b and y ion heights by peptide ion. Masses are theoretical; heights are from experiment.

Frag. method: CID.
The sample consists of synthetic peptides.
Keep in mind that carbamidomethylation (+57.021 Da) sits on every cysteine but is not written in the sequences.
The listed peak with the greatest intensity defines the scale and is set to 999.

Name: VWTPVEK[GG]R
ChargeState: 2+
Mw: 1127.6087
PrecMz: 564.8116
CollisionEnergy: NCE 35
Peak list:
{175.119, 10} y1
{286.155, 330} b2
{371.714, 70} y5²⁺
{387.203, 370} b3
{417.257, 70} y2
{422.238, 370} y6²⁺
{515.277, 90} y7²⁺
{546.299, 70} y3
{645.368, 40} y4
{712.366, 30} b6
{742.421, 999} y5
{843.468, 589} y6
{954.504, 10} b7

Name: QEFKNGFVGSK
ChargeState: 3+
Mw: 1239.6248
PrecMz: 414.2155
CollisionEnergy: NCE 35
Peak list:
{195.621, 91} y4²⁺
{258.108, 91} b2
{291.166, 908} y3
{354.687, 182} y7²⁺
{390.235, 999} y4
{405.177, 182} b3
{492.269, 545} y9²⁺
{537.303, 182} y5
{547.767, 363} b10²⁺
{594.325, 272} y6

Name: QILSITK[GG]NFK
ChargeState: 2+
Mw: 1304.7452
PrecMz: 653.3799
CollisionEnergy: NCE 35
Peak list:
{242.150, 150} b2
{294.181, 180} y2
{355.234, 120} b3
{376.208, 100} y5²⁺
{408.224, 340} y3
{432.751, 40} y6²⁺
{442.266, 90} b4
{476.267, 240} y7²⁺
{506.793, 80} b8²⁺
{532.809, 300} y8²⁺
{555.350, 140} b5
{580.327, 170} b9²⁺
{589.351, 330} y9²⁺
{751.410, 999} y5
{864.494, 270} y6
{898.536, 120} b7
{951.526, 509} y7
{1012.579, 60} b8
{1064.610, 450} y8
{1159.647, 140} b9
{1177.694, 50} y9

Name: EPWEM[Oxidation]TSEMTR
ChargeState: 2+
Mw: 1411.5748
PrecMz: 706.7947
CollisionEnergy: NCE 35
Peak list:
{276.167, 209} y2
{407.207, 383} y3
{500.707, 46} y8²⁺
{536.250, 337} y4
{542.225, 23} b4
{593.747, 999} y9²⁺
{623.282, 511} y5
{642.273, 81} y10²⁺
{689.260, 314} b5
{724.329, 604} y6
{790.308, 12} b6
{871.365, 430} y7
{877.340, 93} b7
{1000.407, 244} y8
{1006.382, 81} b8
{1186.487, 46} y9
{1238.470, 23} b10

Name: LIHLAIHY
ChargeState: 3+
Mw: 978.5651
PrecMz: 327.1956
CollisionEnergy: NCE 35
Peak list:
{182.081, 110} y1
{182.621, 20} b3²⁺
{227.175, 20} b2
{239.163, 10} b4²⁺
{252.134, 50} y4²⁺
{274.681, 30} b5²⁺
{308.676, 200} y5²⁺
{319.140, 90} y2
{364.234, 110} b3
{377.206, 270} y6²⁺
{399.753, 230} b7²⁺
{432.224, 130} y3
{433.748, 999} y7²⁺
{503.261, 70} y4
{616.345, 60} y5
{661.440, 20} b6

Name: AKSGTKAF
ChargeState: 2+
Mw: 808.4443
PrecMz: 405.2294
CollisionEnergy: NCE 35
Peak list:
{166.086, 80} y1
{200.139, 330} b2
{223.124, 20} b5²⁺
{237.123, 40} y2
{287.171, 40} b3
{322.690, 50} b7²⁺
{365.218, 40} y3
{369.711, 100} y7²⁺
{445.241, 50} b5
{466.266, 10} y4
{523.287, 110} y5
{573.336, 70} b6
{610.320, 999} y6
{644.373, 70} b7